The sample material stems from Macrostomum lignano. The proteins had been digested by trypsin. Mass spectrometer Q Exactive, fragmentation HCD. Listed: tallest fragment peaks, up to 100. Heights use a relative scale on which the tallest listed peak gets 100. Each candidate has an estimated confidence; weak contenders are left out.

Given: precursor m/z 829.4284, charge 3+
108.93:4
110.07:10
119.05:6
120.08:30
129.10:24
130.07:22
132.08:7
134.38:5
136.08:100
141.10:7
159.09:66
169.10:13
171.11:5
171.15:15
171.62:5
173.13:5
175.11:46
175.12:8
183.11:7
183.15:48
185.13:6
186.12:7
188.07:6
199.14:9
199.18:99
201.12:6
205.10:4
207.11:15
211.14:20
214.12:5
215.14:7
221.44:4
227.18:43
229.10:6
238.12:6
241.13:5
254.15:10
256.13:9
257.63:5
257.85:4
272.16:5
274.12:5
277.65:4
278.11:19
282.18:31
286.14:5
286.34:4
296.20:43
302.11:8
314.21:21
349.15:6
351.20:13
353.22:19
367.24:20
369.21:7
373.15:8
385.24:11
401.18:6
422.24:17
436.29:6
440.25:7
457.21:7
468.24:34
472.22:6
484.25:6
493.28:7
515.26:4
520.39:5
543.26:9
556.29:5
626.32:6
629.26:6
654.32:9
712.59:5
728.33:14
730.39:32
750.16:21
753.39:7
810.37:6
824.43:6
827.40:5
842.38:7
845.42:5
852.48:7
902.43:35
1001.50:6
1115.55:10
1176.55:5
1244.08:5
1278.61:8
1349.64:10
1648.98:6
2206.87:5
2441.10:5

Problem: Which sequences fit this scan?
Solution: LLSAPIAADWVAYNVGDNRGEVVG - 99%

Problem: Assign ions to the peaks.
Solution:
| m/z | ion |
|---|---|
| 136.08 | immonium Y |
| 199.18 | a2 |
| 159.09 | immonium W |
| 183.15 | int(PI-CO) |
| 175.11 | y2 |
| 296.20 | b3-H2O |
| 227.18 | b2 |
| 902.43 | y9 |
| 468.24 | int(PIAAD) |
| 730.39 | y7 |
| 282.18 | int(API) |
| 314.21 | b3 |
| 367.24 | b4-H2O |
| 211.14 | int(PI) |
| 278.11 | int(YN) |
| 353.22 | int(APIA) |
| 171.15 | int(VV-CO) |
| 169.10 | int(AP) |
| 385.24 | b4 |
| 254.15 | int(LSA-H2O) |
| 1115.55 | y11 |
| 1349.64 | y13 |
| 199.14 | int(VV) |
| 256.13 | int(SAP) |
| 654.32 | int(PIAADW) |
| 373.15 | int(ADW) |
| 302.11 | int(DW) |
| 1278.61 | y12 |
| 186.12 | int(NV-CO) |
| 141.10 | int(AP-CO) |
| 457.21 | int(NRGE) |
| 369.21 | int(LSAP) |
| 852.48 | b9 |
| 183.11 | int(LS-H2O) |
| 238.12 | int(SAP-H2O) |
| 1001.50 | y10 |
| 472.22 | int(ADWV) |
| 201.12 | int(LS) |
| 185.13 | int(IA) |
| 349.15 | int(AYN) |
| 845.42 | y8 |
| 827.40 | y8-H2O |
| 214.12 | int(NV) |
| 274.12 | int(DW-CO) |
| 173.13 | int(LS-CO) |
| 272.16 | int(LSA) |
| 286.14 | int(GEV) |
| 171.11 | int(VA) |

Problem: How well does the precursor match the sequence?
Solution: That is an error of +1.3 ppm, since the calculated m/z is 829.4273.

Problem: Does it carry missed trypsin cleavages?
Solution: The peptide has 1, after R19.

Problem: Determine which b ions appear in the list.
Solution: b2, b3, b4 and b9.

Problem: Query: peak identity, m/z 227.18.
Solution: m/z 227.18 corresponds to b2, i.e. the first 2 residues (LL), charge 1+.